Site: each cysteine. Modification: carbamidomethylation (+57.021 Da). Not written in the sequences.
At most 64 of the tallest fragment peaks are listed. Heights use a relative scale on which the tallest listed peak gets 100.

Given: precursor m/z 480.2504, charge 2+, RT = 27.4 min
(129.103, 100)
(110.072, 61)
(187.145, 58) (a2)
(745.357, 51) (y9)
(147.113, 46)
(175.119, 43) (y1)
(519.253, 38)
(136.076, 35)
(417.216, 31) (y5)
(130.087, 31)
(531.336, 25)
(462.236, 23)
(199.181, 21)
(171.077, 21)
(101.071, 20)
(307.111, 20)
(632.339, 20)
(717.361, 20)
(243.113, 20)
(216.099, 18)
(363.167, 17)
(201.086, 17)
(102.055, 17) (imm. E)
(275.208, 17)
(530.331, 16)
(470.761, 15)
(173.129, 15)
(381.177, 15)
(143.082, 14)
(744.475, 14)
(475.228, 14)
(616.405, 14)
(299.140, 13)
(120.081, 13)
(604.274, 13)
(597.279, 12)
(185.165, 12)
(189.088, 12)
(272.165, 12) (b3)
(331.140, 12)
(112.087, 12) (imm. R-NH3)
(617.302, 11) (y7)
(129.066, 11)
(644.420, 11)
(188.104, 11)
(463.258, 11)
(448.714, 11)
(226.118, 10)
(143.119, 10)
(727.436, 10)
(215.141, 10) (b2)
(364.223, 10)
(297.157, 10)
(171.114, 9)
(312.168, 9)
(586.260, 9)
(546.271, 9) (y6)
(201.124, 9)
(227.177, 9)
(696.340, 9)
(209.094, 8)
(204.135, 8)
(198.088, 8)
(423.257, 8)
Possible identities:
1. TLGAAEGGAGR | 0.99
Monoisotopic mass: 958.4832 Da
Precursor mass error: +3.2 ppm
Explained intensity: 21%
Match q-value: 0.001
Protein match: Rho-GAP domain-containing protein (A0A8R2M419)
Residues: 292-302
Species: Bombyx mori
Measured neutral mass: 958.486 Da

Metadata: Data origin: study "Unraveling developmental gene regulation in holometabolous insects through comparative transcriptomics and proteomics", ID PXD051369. Species sampled: Bombyx mori. Sample details: material: whole animal; time: pupa, day 3 post-pupation; stage: pupa. Enzyme: trypsin. Instrument and fragmentation method: Orbitrap Exploris 480, HCD.